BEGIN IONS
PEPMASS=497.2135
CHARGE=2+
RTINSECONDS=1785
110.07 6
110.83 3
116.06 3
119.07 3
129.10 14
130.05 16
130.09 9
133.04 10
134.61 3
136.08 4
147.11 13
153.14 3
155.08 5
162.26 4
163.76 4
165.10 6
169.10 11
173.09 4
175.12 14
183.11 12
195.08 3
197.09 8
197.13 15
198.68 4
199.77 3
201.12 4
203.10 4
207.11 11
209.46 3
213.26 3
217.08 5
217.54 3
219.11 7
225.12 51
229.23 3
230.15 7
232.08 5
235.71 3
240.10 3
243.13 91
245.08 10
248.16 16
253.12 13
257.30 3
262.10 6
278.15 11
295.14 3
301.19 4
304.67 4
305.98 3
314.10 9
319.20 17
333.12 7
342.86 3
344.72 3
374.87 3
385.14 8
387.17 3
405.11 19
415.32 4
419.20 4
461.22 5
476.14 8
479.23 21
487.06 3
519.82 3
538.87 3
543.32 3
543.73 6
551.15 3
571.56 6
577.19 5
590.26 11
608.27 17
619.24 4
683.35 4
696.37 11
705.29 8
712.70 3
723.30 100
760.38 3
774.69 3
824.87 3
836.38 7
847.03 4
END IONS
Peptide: [Acetyl]-DLDEC[Carbamidomethyl]ATK
Conf.: 99%
Chemical formula: C39H64N10O18S | Calculated monoisotopic mass: 992.4121 Da | Mass error: +0.4 ppm | Intensity explained: 56% | Measured neutral mass: 992.412 Da | Order not fixed by the main ion series: none
Interpreted peaks:
y1 147.11
y2 248.16
y3 319.20
y4 479.23
y5 608.27
y6 723.30
y7 836.38
y1-18 129.10
y1-17 130.09
y2-18 230.15
y3-18 301.19
y4-18 461.22
y5-18 590.26
y6-18 705.29
b2-18 253.12
a1 130.05
a2 243.13
AT-18 internal 155.08
AT internal 173.09
DE-28 internal 217.08
C[Carbamidomethyl]A internal 232.08
DE internal 245.08
C[Carbamidomethyl]AT internal 333.12
DEC[Carbamidomethyl] internal 405.11
DEC[Carbamidomethyl]A internal 476.14
immonium C(cam) 133.04

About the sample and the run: Sample source (organism): Homo sapiens. Recorded for this sample: clinical group: histologically normal; time: adult; material: ovary; extract: SDS-PAGE gel protein fractionation; method: gel fractionation, LTQ Orbitrap Elite; fraction: 01. Protein cleavage by trypsin. The experiment used HCD for fragmentation.